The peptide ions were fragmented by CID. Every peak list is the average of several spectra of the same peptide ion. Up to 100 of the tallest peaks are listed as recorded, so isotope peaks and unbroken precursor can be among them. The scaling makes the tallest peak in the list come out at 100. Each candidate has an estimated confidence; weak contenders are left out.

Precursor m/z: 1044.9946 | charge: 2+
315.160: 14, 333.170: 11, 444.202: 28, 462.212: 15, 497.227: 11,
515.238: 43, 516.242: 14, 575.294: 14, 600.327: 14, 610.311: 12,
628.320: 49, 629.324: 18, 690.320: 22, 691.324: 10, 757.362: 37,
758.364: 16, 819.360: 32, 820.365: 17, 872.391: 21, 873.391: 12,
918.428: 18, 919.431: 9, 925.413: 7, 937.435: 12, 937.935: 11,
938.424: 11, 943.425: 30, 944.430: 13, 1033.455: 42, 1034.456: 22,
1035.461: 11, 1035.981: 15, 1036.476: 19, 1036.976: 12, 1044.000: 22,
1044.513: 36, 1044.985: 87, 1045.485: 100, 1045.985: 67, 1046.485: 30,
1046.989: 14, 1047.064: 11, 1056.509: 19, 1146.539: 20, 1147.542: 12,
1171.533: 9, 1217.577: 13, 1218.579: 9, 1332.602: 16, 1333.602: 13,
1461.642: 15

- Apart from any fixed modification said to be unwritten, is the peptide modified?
  No, none.

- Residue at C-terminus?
  That is lysine (K).

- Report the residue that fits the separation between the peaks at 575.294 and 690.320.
  The gap is 115.026, which matches aspartate (D), residue mass 115.027.

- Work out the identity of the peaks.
  b_3 315.160
y_3 333.170
b_4 444.202
y_4 462.212
b_5-H2O 497.227
b_5 515.238
b_5 13C 516.242
y_5 575.294
a_6 600.327
b_6-H2O 610.311
b_6 628.320
b_6 13C 629.324
y_6 690.320
y_6 13C 691.324
b_7 757.362
b_7 13C 758.364
y_7 819.360
y_7 13C 820.365
b_8 872.391
b_8 13C 873.391
y_8 918.428
y_8 13C 919.431
b_9-H2O 925.413
y_17^2+ 937.435
y_17^2+ 13C 937.935
y_17^2+ 13C2 938.424
b_9 943.425
b_9 13C 944.430
y_9 1033.455
y_9 13C 1034.456
y_9 13C2 1035.461
p-H2O^2+ 1035.981
p-H2O^2+ 13C 1036.476
p-H2O^2+ 13C2 1036.976
p^2+ 1044.985
p^2+ 13C 1045.485
p^2+ 13C2 1045.985
p^2+ 13C3 1046.485
b_10 1056.509
y_10 1146.539
y_10 13C 1147.542
b_11 1171.533
y_11 1217.577
y_11 13C 1218.579
y_12 1332.602
y_12 13C 1333.602
y_13 1461.642

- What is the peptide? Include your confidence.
  SQVEALEDALDVEDLEADK
Confidence: near certain, 99%